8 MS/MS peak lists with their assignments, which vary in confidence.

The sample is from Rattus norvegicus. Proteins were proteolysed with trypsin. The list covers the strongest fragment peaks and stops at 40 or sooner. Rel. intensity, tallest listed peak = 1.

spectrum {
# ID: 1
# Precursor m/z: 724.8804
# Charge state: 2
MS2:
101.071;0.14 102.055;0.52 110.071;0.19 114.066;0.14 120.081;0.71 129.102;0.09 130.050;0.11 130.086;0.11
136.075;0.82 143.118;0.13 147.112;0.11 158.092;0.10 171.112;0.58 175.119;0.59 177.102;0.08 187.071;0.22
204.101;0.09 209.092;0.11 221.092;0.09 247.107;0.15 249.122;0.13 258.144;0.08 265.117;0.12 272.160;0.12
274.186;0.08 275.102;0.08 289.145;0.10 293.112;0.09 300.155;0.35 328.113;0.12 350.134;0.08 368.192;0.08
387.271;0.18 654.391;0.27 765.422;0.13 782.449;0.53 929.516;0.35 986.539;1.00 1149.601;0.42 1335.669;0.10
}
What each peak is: y9 = 986.539, Imm-Y = 136.075, Imm-F = 120.081, y1 = 175.119, b2 = 171.112, y7 = 782.449, Imm-E = 102.055, y10 = 1149.601, b3 = 300.155, y8 = 929.516, y6 = 654.391, int GE = 187.071, y3 = 387.271, Imm-Q = 101.071, y7-NH3 = 765.422, a2 = 143.118, int EY-CO = 265.117, a3 = 272.160, y1-NH3 = 158.092, y12 = 1335.669, int YG = 221.092, int EY = 293.112, y2 = 274.186, int GEY = 350.134, int EY-H2O = 275.102
Peptide candidates:
1. LGEYGFQN(-nh3)AVLVR	moderate, 70%
2. other	very weak, 30%
Precursor neutral mass: 1447.746 Da

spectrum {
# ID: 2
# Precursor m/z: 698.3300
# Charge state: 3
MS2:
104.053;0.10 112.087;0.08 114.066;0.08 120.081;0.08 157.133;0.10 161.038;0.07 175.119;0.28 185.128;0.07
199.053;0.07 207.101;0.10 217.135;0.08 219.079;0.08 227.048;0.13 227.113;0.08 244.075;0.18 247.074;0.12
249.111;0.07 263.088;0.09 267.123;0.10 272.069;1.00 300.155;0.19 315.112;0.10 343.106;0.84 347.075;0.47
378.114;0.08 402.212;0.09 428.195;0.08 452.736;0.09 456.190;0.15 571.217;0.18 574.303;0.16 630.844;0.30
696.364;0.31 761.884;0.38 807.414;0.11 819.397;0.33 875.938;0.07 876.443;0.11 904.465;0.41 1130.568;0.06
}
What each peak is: b2 = 272.069, b3 = 343.106, y8 = 904.465, y13²⁺ = 761.884, y14²⁺ = 819.397, y12²⁺ = 696.364, y11²⁺ = 630.844, y1 = 175.119, int ALD = 300.155, b5 = 571.217, a2 = 244.075, y10²⁺ = 574.303, b4 = 456.190, int DM = 247.074, y15²⁺ 13C = 876.443, y7 = 807.414, int AL-CO = 157.133, a3 = 315.112, Imm-M = 104.053, int MM = 263.088, y3-NH3 = 402.212, y8²⁺ = 452.736, Imm-R-NH3 = 112.087, int DMM = 378.114, Imm-F = 120.081, a4 = 428.195, int DM-CO = 219.079, int AL = 185.128, y15²⁺ = 875.938, y10-NH3 = 1130.568
Peptide candidates:
1. C(cam)Q(-nh3)ALDMMISRPPGFSPFR	moderate, 75%
2. other	very weak, 25%
Precursor neutral mass: 2091.968 Da

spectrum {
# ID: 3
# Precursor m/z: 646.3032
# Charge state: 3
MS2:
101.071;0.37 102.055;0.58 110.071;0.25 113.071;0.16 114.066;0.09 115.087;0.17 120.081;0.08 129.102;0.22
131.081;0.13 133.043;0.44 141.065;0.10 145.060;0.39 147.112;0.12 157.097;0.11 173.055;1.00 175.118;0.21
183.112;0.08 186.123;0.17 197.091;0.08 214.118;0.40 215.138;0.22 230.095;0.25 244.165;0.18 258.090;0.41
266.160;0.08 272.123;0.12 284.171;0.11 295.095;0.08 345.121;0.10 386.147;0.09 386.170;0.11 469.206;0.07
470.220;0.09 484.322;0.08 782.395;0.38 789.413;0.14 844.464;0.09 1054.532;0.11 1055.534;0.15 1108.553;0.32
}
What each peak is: b1 = 173.055, Imm-E = 102.055, Imm-C(cam) = 133.043, a1 = 145.060, y6 = 782.395, Imm-Q = 101.071, y9 = 1108.553, Imm-H = 110.071, y1-H2O = 129.102, b2 = 272.123, y1 = 147.112, y2 = 284.171, b3 = 386.170, int SPC(cam) = 345.121, int QPC(cam) = 386.147, y2-H2O = 266.160
Peptide candidates:
1. (carb)-EVNVSPC(cam)PTQPC(cam)QLHK	weak, 40%
2. other	weak, 60%
Precursor neutral mass: 1935.888 Da

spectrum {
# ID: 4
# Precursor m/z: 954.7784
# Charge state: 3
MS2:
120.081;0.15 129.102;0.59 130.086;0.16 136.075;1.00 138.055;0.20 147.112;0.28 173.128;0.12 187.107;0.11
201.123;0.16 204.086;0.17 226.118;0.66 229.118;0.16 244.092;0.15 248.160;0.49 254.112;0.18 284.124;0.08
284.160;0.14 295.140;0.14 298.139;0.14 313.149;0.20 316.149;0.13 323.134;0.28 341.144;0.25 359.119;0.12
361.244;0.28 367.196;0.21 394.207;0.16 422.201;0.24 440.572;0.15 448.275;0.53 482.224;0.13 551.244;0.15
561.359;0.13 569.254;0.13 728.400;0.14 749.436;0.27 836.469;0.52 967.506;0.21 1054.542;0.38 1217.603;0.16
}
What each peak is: Imm-Y = 136.075, a3 = 226.118, y1-H2O = 129.102, y4 = 448.275, y8 = 836.469, y2 = 248.160, y10 = 1054.542, y1 = 147.112, y3 = 361.244, y7 = 749.436, b4 = 367.196, y9 = 967.506, b3 = 254.112, int LD = 229.118, y11 = 1217.603, y1-NH3 = 130.086, int VT = 201.123, int DQ = 244.092, b6-H2O = 551.244, int LDS-H2O = 298.139, y5 = 561.359, int LDS = 316.149, b5 = 482.224, b6 = 569.254, int DQD = 359.119, int VT-CO = 173.128, int SV = 187.107
Peptide candidates:
1. D(-h2o)GVLDSVTDQDSKDSTYSMSSTLSLTK	strong, 85%
2. other	very weak, 15%
Calculated mass: 2861.3124 Da
Backbone bonds with an ion: 14 of 26
Precursor neutral mass: 2861.313 Da

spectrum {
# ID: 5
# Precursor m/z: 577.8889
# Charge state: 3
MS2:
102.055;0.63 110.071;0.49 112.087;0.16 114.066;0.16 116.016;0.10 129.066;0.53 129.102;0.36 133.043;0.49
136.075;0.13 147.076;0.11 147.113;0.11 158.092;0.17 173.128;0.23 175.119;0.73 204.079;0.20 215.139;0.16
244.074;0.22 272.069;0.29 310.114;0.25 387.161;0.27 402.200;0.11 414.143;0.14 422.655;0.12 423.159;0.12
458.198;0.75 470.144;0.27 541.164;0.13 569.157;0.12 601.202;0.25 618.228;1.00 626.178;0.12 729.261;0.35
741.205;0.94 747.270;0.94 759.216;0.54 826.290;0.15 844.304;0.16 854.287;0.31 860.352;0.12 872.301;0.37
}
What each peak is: y5 = 618.228, b6-H2O = 741.205, y6 = 747.270, y4 = 458.198, y1 = 175.119, a1 = 102.055, b6 = 759.216, Imm-H = 110.071, Imm-C(cam) = 133.043, b7 = 872.301, y6-H2O = 729.261, b7-H2O = 854.287, b2-H2O = 272.069, int C(cam)HGD = 470.144, y3 = 387.161, int HGD = 310.114, y5-NH3 = 601.202, y1-NH3 = 158.092, Imm-R-NH3 = 112.087, a7 = 844.304, b5-H2O = 626.178, y7 = 860.352, b4-H2O = 569.157
Peptide candidates:
1. EC(cam)C(cam)HGDLLEC(cam)ADD(-h2o)R	weak, 45%
2. EC(cam)C(cam)HGDLLEC(cam)AD(-h2o)DR	weak, 45%
Too few site-determining ions to place the modification firmly.
Precursor neutral mass: 1730.645 Da

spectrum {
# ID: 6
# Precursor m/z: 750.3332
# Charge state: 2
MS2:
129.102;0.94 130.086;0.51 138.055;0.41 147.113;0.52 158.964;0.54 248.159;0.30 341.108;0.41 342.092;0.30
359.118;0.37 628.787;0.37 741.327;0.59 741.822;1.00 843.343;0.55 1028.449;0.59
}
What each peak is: precursor-NH3²⁺ = 741.822, y1-H2O = 129.102, y10 = 1028.449, precursor-H2O²⁺ = 741.327, y8 = 843.343, y1 = 147.113, y1-NH3 = 130.086, b3-H2O = 341.108, b3 = 359.118, y12²⁺ = 628.787, b3-NH3 = 342.092, y2 = 248.159
Peptide candidates:
1. QDDLGKGGNEESTK plus a sodium ion in place of a proton (+21.982 Da), site not determined	weak, 40%
2. other	weak, 60%
Precursor neutral mass: 1498.652 Da

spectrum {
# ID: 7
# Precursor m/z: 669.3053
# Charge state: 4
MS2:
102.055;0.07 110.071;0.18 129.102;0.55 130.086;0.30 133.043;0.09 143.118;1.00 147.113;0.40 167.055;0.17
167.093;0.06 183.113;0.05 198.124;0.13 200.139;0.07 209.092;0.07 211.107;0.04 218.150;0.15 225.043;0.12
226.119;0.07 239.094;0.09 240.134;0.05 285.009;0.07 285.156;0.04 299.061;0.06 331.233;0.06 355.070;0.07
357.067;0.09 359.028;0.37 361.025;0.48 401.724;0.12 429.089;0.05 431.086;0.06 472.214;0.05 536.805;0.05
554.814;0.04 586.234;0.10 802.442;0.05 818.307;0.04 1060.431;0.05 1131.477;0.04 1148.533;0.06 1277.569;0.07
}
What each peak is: a1 = 143.118, y1-H2O = 129.102, y1 = 147.113, y1-NH3 = 130.086, Imm-H = 110.071, y2 = 218.150, b3-H2O²⁺ = 198.124, y7²⁺ = 401.724, b9²⁺ = 586.234, Imm-C(cam) = 133.043, y11 = 1277.569, y2-H2O = 200.139, Imm-E = 102.055, y10 = 1148.533, y3 = 331.233, int DRAE = 472.214, y7 = 802.442, y19²⁺ = 1131.477, b2 = 285.156
Peptide candidates:
1. (cam)-INKEC(cam)C(cam)HGDLLEC(cam)ADDRAELAK	very weak, 35%
2. other	moderate, 65%
Precursor neutral mass: 2673.192 Da

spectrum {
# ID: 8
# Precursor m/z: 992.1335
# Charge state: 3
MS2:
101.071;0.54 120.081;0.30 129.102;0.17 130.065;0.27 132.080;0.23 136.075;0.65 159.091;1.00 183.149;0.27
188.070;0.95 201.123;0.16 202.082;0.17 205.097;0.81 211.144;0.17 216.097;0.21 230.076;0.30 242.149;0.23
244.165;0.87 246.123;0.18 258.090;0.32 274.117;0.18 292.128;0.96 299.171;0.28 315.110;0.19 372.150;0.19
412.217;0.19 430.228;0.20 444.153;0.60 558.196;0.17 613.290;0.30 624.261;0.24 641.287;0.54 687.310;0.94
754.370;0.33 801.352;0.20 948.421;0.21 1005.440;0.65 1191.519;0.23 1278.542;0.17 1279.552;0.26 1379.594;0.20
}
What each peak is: Imm-W = 159.091, y6 = 687.310, y2 = 244.165, int GF = 205.097, y9 = 1005.440, int PC(cam)GE = 444.153, Imm-Q = 101.071, b7 = 641.287, b8 = 754.370, int PC(cam) = 258.090, Imm-F = 120.081, a7 = 613.290, b2 = 230.076, int LQG = 299.171, int PL-CO = 183.149, y11 13C = 1279.552, y10 = 1191.519, int LQ = 242.149, y8 = 948.421, y12 = 1379.594, y4 = 430.228, y7 = 801.352, int PC(cam)G = 315.110, y4-H2O = 412.217, int SW = 274.117, int SW-CO = 246.123, y1-H2O = 129.102, a2 = 202.082, int PL = 211.144, y11 = 1278.542
Peptide candidates:
1. (cam)-GDSGGPLIC(cam)NGVLQGITSWGFNPC(cam)GEPK	very weak, 30%
2. GD(cam)SGGPLIC(cam)NGVLQGITSWGFNPC(cam)GEPK	very weak, 5%
3. other	moderate, 65%
Too few site-determining ions to place the modification firmly.
Precursor neutral mass: 2973.379 Da